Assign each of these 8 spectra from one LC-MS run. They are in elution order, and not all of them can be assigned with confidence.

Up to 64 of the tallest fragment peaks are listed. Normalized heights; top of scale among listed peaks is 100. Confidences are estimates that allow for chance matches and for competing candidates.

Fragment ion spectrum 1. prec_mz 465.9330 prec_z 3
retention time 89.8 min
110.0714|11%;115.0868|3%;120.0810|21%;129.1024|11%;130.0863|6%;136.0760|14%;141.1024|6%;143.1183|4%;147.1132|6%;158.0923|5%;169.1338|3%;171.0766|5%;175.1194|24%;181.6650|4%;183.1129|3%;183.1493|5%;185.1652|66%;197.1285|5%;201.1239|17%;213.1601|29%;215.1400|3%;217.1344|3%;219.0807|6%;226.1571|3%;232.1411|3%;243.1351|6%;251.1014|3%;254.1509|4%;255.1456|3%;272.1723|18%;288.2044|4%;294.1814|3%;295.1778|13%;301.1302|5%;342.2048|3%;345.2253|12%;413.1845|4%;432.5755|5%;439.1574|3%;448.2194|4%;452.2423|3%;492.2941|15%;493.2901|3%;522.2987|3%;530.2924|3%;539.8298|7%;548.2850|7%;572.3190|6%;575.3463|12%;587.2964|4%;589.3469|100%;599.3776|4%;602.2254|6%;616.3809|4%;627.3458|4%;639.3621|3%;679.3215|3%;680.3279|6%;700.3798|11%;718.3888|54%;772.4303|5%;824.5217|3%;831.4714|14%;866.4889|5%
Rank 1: VPAQQVHIEVFK as its M+1 isotope
Probability: 70%
Annotated peaks:
110.0714|11% "immonium H";115.0868|3% "?";120.0810|21% "immonium F";129.1024|11% "y1-18";130.0863|6% "y1-17";136.0760|14% "?";141.1024|6% "?";143.1183|4% "?";147.1132|6% "y1";158.0923|5% "?";169.1338|3% "a2";171.0766|5% "?";175.1194|24% "?";181.6650|4% "?";183.1129|3% "?";183.1493|5% "?";185.1652|66% "?";197.1285|5% "b2";201.1239|17% "?";213.1601|29% "?";215.1400|3% "?";217.1344|3% "?";219.0807|6% "?";226.1571|3% "?";232.1411|3% "?";243.1351|6% "?";251.1014|3% "?";254.1509|4% "?";255.1456|3% "?";272.1723|18% "?";288.2044|4% "?";294.1814|3% "y2";295.1778|13% "?";301.1302|5% "?";342.2048|3% "?";345.2253|12% "?";413.1845|4% "?";432.5755|5% "y11^3";439.1574|3% "?";448.2194|4% "?";452.2423|3% "?";492.2941|15% "?";493.2901|3% "?";522.2987|3% "y4";530.2924|3% "?";539.8298|7% "?";548.2850|7% "?";572.3190|6% "?";575.3463|12% "?";587.2964|4% "?";589.3469|100% "?";599.3776|4% "?";602.2254|6% "?";616.3809|4% "?";627.3458|4% "?";639.3621|3% "y11-18^2";679.3215|3% "?";680.3279|6% "?";700.3798|11% "?";718.3888|54% "?";772.4303|5% "y6";824.5217|3% "?";831.4714|14% "?";866.4889|5% "?"

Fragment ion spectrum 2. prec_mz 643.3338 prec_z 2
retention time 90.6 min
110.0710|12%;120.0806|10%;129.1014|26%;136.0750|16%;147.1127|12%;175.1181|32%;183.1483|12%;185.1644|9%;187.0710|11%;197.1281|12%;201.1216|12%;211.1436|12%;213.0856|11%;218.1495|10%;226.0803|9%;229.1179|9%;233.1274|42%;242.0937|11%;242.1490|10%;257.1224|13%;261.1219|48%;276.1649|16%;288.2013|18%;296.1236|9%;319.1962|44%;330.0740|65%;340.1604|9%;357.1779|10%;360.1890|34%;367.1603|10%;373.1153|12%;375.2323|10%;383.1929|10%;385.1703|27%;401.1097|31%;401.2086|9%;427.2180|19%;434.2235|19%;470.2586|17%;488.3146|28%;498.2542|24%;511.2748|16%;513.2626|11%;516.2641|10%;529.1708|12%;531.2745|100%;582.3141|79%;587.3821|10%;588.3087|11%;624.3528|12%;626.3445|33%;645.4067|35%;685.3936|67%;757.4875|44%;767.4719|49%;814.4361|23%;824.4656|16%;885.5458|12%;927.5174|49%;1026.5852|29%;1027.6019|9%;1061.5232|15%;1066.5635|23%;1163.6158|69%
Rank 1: C[Pyro-carbamidomethyl]EGAQLGVLVTR
Probability: 70%
Annotated peaks:
110.0710|12% "?";120.0806|10% "?";129.1014|26% "?";136.0750|16% "?";147.1127|12% "?";175.1181|32% "y1";183.1483|12% "?";185.1644|9% "?";187.0710|11% "?";197.1281|12% "?";201.1216|12% "?";211.1436|12% "?";213.0856|11% "?";218.1495|10% "?";226.0803|9% "?";229.1179|9% "?";233.1274|42% "?";242.0937|11% "?";242.1490|10% "?";257.1224|13% "?";261.1219|48% "?";276.1649|16% "y2";288.2013|18% "?";296.1236|9% "?";319.1962|44% "?";330.0740|65% "b3";340.1604|9% "?";357.1779|10% "?";360.1890|34% "?";367.1603|10% "?";373.1153|12% "a4";375.2323|10% "y3";383.1929|10% "?";385.1703|27% "?";401.1097|31% "b4";401.2086|9% "?";427.2180|19% "?";434.2235|19% "?";470.2586|17% "?";488.3146|28% "y4";498.2542|24% "?";511.2748|16% "?";513.2626|11% "?";516.2641|10% "?";529.1708|12% "b5";531.2745|100% "?";582.3141|79% "?";587.3821|10% "y5";588.3087|11% "?";624.3528|12% "?";626.3445|33% "?";645.4067|35% "?";685.3936|67% "?";757.4875|44% "y7";767.4719|49% "?";814.4361|23% "?";824.4656|16% "?";885.5458|12% "y8";927.5174|49% "?";1026.5852|29% "?";1027.6019|9% "?";1061.5232|15% "?";1066.5635|23% "?";1163.6158|69% "?"

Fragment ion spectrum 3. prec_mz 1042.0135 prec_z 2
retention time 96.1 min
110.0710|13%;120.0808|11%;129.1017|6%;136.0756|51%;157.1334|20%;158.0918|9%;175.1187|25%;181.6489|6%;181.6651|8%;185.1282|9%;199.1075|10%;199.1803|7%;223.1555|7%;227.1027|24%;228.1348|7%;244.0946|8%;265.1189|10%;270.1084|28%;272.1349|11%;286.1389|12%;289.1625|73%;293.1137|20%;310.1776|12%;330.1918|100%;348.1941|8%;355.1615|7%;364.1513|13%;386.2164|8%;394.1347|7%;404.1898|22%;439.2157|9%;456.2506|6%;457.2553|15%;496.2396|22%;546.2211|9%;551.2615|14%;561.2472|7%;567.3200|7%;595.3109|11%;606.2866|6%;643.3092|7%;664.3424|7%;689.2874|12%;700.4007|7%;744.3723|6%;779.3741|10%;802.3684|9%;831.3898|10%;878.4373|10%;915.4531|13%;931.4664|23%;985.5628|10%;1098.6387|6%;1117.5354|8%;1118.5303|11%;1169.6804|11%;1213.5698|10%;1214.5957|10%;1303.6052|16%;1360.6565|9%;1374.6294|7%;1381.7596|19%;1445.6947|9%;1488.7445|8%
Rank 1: LLPGDPEFGDPLSTAGEGGPR as its M+1 isotope
Probability: 90%
Calculated mass: 2081.0065 Da
Annotated peaks:
110.0710|13% "?";120.0808|11% "immonium F";129.1017|6% "?";136.0756|51% "?";157.1334|20% "?";158.0918|9% "y1-17";175.1187|25% "y1";181.6489|6% "?";181.6651|8% "?";185.1282|9% "?";199.1075|10% "?";199.1803|7% "a2";223.1555|7% "?";227.1027|24% "?";228.1348|7% "?";244.0946|8% "?";265.1189|10% "?";270.1084|28% "?";272.1349|11% "?";286.1389|12% "?";289.1625|73% "?";293.1137|20% "?";310.1776|12% "?";330.1918|100% "?";348.1941|8% "?";355.1615|7% "?";364.1513|13% "?";386.2164|8% "y4";394.1347|7% "?";404.1898|22% "?";439.2157|9% "?";456.2506|6% "?";457.2553|15% "?";496.2396|22% "?";546.2211|9% "?";551.2615|14% "?";561.2472|7% "?";567.3200|7% "?";595.3109|11% "?";606.2866|6% "?";643.3092|7% "y7";664.3424|7% "?";689.2874|12% "?";700.4007|7% "?";744.3723|6% "y8";779.3741|10% "?";802.3684|9% "?";831.3898|10% "y9";878.4373|10% "?";915.4531|13% "?";931.4664|23% "?";985.5628|10% "?";1098.6387|6% "?";1117.5354|8% "?";1118.5303|11% "?";1169.6804|11% "?";1213.5698|10% "y13";1214.5957|10% "?";1303.6052|16% "?";1360.6565|9% "y14";1374.6294|7% "?";1381.7596|19% "?";1445.6947|9% "?";1488.7445|8% "?"

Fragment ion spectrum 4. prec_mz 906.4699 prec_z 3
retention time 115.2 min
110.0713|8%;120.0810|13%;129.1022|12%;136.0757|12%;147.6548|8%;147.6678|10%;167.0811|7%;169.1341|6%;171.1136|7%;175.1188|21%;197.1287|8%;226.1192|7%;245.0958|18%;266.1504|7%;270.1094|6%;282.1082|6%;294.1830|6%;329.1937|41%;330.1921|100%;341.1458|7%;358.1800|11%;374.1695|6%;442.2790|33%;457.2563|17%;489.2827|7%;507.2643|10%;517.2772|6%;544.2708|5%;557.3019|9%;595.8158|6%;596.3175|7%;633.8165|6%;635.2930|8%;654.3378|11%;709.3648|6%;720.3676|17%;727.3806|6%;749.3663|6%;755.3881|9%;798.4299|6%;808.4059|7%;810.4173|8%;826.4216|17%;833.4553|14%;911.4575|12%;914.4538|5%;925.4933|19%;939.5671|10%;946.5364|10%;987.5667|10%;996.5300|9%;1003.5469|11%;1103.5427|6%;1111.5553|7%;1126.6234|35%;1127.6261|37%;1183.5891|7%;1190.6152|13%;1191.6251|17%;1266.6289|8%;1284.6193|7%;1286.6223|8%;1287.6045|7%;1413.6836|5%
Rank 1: GLQAHFTAVADATELPM[Oxidation]LLYDIPGR as its M+2 isotope
Probability: 99%
Calculated mass: 2714.3738 Da
Annotated peaks:
110.0713|8% "immonium H";120.0810|13% "immonium F";129.1022|12% "?";136.0757|12% "immonium Y";147.6548|8% "?";147.6678|10% "?";167.0811|7% "?";169.1341|6% "?";171.1136|7% "b2";175.1188|21% "y1";197.1287|8% "?";226.1192|7% "?";245.0958|18% "?";266.1504|7% "?";270.1094|6% "?";282.1082|6% "?";294.1830|6% "?";329.1937|41% "y3";330.1921|100% "?";341.1458|7% "?";358.1800|11% "LPM[Oxidation] internal";374.1695|6% "?";442.2790|33% "y4";457.2563|17% "?";489.2827|7% "?";507.2643|10% "b5";517.2772|6% "?";544.2708|5% "?";557.3019|9% "y5";595.8158|6% "y10^2";596.3175|7% "y10^2 isotope";633.8165|6% "b13-17^2";635.2930|8% "?";654.3378|11% "b6";709.3648|6% "?";720.3676|17% "y6";727.3806|6% "?";749.3663|6% "?";755.3881|9% "b7";798.4299|6% "a8";808.4059|7% "b8-18";810.4173|8% "?";826.4216|17% "b8";833.4553|14% "y7";911.4575|12% "?";914.4538|5% "?";925.4933|19% "b9";939.5671|10% "?";946.5364|10% "y8";987.5667|10% "?";996.5300|9% "b10";1003.5469|11% "?";1103.5427|6% "?";1111.5553|7% "b11";1126.6234|35% "y10-64";1127.6261|37% "y10-64 isotope";1183.5891|7% "?";1190.6152|13% "y10";1191.6251|17% "y10 isotope";1266.6289|8% "b13-17";1284.6193|7% "?";1286.6223|8% "?";1287.6045|7% "?";1413.6836|5% "?"

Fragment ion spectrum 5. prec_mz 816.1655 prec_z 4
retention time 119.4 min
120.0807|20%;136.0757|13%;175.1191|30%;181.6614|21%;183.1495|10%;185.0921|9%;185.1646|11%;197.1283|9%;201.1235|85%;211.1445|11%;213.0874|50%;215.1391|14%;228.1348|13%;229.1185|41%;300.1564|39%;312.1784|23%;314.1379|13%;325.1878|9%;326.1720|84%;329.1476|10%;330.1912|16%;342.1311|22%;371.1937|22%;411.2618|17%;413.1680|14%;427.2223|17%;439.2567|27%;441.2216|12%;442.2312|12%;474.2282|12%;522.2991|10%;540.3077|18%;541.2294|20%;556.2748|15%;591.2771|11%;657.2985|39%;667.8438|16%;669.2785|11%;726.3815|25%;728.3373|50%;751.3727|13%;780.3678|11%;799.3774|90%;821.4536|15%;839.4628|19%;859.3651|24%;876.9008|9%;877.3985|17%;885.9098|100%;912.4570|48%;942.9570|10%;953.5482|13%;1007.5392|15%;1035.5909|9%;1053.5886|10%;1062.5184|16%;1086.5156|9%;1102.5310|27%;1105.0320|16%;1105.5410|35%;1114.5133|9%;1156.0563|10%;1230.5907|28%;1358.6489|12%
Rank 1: DLAAAGGLGLITPDLIPDEAQQW[Trp->Kynurenin]LAASEEHR
Probability: 90%
Calculated mass: 3260.6313 Da
Annotated peaks:
120.0807|20% "?";136.0757|13% "?";175.1191|30% "y1";181.6614|21% "?";183.1495|10% "IP-28 internal";185.0921|9% "PD-28 internal";185.1646|11% "?";197.1283|9% "IT-18 internal";201.1235|85% "a2";211.1445|11% "IP internal";213.0874|50% "PD internal";215.1391|14% "IT internal";228.1348|13% "GGL internal";229.1185|41% "b2";300.1564|39% "b3";312.1784|23% "y2";314.1379|13% "TPD internal";325.1878|9% "?";326.1720|84% "PDL internal";329.1476|10% "EAQ internal";330.1912|16% "?";342.1311|22% "PDE internal";371.1937|22% "b4";411.2618|17% "?";413.1680|14% "PDEA internal";427.2223|17% "ITPD internal";439.2567|27% "PDLI internal";441.2216|12% "y3";442.2312|12% "b5";474.2282|12% "?";522.2991|10% "?";540.3077|18% "?";541.2294|20% "PDEAQ internal";556.2748|15% "b7";591.2771|11% "?";657.2985|39% "y5";667.8438|16% "?";669.2785|11% "?";726.3815|25% "b9";728.3373|50% "y6";751.3727|13% "?";780.3678|11% "?";799.3774|90% "y7";821.4536|15% "b10-18";839.4628|19% "b10";859.3651|24% "?";876.9008|9% "y15-18^2";877.3985|17% "y15-17^2";885.9098|100% "y15^2";912.4570|48% "y8";942.9570|10% "?";953.5482|13% "?";1007.5392|15% "?";1035.5909|9% "b12-18";1053.5886|10% "b12";1062.5184|16% "?";1086.5156|9% "?";1102.5310|27% "y9";1105.0320|16% "y19^2";1105.5410|35% "y19^2 isotope";1114.5133|9% "?";1156.0563|10% "?";1230.5907|28% "y10";1358.6489|12% "y11"

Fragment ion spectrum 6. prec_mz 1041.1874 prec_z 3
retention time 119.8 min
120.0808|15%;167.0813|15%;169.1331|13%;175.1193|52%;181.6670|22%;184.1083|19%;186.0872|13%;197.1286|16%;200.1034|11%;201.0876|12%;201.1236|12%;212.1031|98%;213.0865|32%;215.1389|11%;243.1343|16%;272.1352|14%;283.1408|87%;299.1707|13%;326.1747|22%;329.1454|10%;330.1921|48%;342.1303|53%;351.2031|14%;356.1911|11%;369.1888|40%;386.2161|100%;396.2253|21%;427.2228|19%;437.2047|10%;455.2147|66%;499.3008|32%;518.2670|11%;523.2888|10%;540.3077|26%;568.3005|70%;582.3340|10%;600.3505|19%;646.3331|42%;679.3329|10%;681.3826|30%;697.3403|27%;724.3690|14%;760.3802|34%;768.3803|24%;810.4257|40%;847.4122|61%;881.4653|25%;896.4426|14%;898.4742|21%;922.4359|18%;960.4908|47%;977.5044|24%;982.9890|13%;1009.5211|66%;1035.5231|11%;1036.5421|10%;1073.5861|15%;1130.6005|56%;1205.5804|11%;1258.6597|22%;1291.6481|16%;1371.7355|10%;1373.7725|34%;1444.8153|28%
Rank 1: RGPDAPGAAELVAELAAAGAQVQ[Deamidated]VVAC[Carbamidomethyl]DAADR as its M+1 isotope
Probability: 20%
Not ruled out: RGPDAPGAAELVAELAAAGAQ[Deamidated]VQVVAC[Carbamidomethyl]DAADR as its M+1 isotope (15%); RGPDAPGAAELVAELAAAGAQVQVVAC[Carbamidomethyl]DAADR as its M+2 isotope (5%)
Deamidation and a 13C precursor both add about 1 Da.
Annotated peaks, taking the likeliest candidate:
120.0808|15% "?";167.0813|15% "?";169.1331|13% "?";175.1193|52% "y1";181.6670|22% "?";184.1083|19% "?";186.0872|13% "?";197.1286|16% "?";200.1034|11% "?";201.0876|12% "?";201.1236|12% "?";212.1031|98% "?";213.0865|32% "?";215.1389|11% "?";243.1343|16% "?";272.1352|14% "y2-18";283.1408|87% "?";299.1707|13% "?";326.1747|22% "?";329.1454|10% "?";330.1921|48% "?";342.1303|53% "?";351.2031|14% "?";356.1911|11% "?";369.1888|40% "?";386.2161|100% "?";396.2253|21% "?";427.2228|19% "?";437.2047|10% "?";455.2147|66% "?";499.3008|32% "?";518.2670|11% "b11^2";523.2888|10% "?";540.3077|26% "?";568.3005|70% "?";582.3340|10% "?";600.3505|19% "?";646.3331|42% "?";679.3329|10% "?";681.3826|30% "?";697.3403|27% "?";724.3690|14% "b15^2";760.3802|34% "?";768.3803|24% "?";810.4257|40% "?";847.4122|61% "?";881.4653|25% "?";896.4426|14% "?";898.4742|21% "?";922.4359|18% "b10";960.4908|47% "?";977.5044|24% "?";982.9890|13% "?";1009.5211|66% "?";1035.5231|11% "b11";1036.5421|10% "?";1073.5861|15% "?";1130.6005|56% "?";1205.5804|11% "?";1258.6597|22% "?";1291.6481|16% "?";1371.7355|10% "?";1373.7725|34% "?";1444.8153|28% "?"

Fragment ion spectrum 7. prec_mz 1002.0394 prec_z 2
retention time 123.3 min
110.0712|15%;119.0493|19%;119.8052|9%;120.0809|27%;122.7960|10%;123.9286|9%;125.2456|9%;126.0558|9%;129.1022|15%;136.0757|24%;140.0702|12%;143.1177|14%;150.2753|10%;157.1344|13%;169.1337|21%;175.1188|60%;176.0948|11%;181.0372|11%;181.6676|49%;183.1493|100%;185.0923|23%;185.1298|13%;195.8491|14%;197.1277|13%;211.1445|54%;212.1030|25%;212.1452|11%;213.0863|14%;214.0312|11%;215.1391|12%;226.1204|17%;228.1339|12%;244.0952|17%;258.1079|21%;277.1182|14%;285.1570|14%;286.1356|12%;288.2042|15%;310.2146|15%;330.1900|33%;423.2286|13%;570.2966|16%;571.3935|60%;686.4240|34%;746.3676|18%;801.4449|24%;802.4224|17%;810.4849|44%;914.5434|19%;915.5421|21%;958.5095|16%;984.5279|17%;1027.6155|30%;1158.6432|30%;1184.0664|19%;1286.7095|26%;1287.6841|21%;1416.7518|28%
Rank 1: QTPIFEQMLIDDGILLR as its M+1 isotope
Probability: 98%
Calculated mass: 2001.0605 Da
Annotated peaks:
110.0712|15% "?";119.0493|19% "?";119.8052|9% "?";120.0809|27% "immonium F";122.7960|10% "?";123.9286|9% "?";125.2456|9% "?";126.0558|9% "?";129.1022|15% "?";136.0757|24% "?";140.0702|12% "?";143.1177|14% "?";150.2753|10% "?";157.1344|13% "?";169.1337|21% "?";175.1188|60% "y1";176.0948|11% "?";181.0372|11% "?";181.6676|49% "?";183.1493|100% "?";185.0923|23% "?";185.1298|13% "?";195.8491|14% "?";197.1277|13% "?";211.1445|54% "?";212.1030|25% "b2-18";212.1452|11% "?";213.0863|14% "b2-17";214.0312|11% "?";215.1391|12% "?";226.1204|17% "?";228.1339|12% "?";244.0952|17% "?";258.1079|21% "?";277.1182|14% "?";285.1570|14% "?";286.1356|12% "?";288.2042|15% "y2";310.2146|15% "?";330.1900|33% "?";423.2286|13% "b4-17";570.2966|16% "b5-17";571.3935|60% "y5";686.4240|34% "y6";746.3676|18% "?";801.4449|24% "y7";802.4224|17% "?";810.4849|44% "?";914.5434|19% "y8";915.5421|21% "y8 isotope";958.5095|16% "?";984.5279|17% "?";1027.6155|30% "y9";1158.6432|30% "y10";1184.0664|19% "?";1286.7095|26% "y11";1287.6841|21% "?";1416.7518|28% "?"

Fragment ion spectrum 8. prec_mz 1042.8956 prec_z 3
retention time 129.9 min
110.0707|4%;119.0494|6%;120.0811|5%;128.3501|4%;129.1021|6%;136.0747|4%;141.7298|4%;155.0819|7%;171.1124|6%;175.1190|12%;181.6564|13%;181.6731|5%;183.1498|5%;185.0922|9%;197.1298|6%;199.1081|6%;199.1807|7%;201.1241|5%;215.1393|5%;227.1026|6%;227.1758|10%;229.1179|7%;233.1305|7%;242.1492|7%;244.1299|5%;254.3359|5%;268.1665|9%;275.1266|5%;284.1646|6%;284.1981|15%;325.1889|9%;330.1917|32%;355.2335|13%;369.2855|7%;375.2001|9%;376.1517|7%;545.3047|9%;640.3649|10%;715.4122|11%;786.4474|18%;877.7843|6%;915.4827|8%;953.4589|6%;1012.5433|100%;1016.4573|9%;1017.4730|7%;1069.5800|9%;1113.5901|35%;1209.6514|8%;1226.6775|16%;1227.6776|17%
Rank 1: LLGIATTTPSVVEM[Oxidation]IEDLLTPEAGLAVAER as its M+1 isotope
Probability: 90%
Calculated mass: 3124.6577 Da
Annotated peaks:
110.0707|4% "?";119.0494|6% "?";120.0811|5% "?";128.3501|4% "?";129.1021|6% "?";136.0747|4% "?";141.7298|4% "?";155.0819|7% "?";171.1124|6% "LG internal";175.1190|12% "y1";181.6564|13% "?";181.6731|5% "?";183.1498|5% "?";185.0922|9% "PS internal";197.1298|6% "LT-18 internal";199.1081|6% "TP internal";199.1807|7% "a2";201.1241|5% "VE-28 internal";215.1393|5% "LT internal";227.1026|6% "PE internal";227.1758|10% "b2";229.1179|7% "VE internal";233.1305|7% "?";242.1492|7% "GIA internal";244.1299|5% "?";254.3359|5% "?";268.1665|9% "?";275.1266|5% "?";284.1646|6% "?";284.1981|15% "b3";325.1889|9% "?";330.1917|32% "?";355.2335|13% "LGIA internal";369.2855|7% "?";375.2001|9% "y3";376.1517|7% "VEM[Oxidation] internal";545.3047|9% "y5";640.3649|10% "?";715.4122|11% "y7";786.4474|18% "y8";877.7843|6% "?";915.4827|8% "y9";953.4589|6% "?";1012.5433|100% "y10";1016.4573|9% "?";1017.4730|7% "?";1069.5800|9% "?";1113.5901|35% "y11";1209.6514|8% "y12-17";1226.6775|16% "y12";1227.6776|17% "y12 isotope"

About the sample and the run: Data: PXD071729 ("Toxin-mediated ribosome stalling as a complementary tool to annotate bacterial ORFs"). The sample material stems from Mycobacterium tuberculosis H37Rv. Protein cleavage by trypsin. The measurements were made on Orbitrap Eclipse.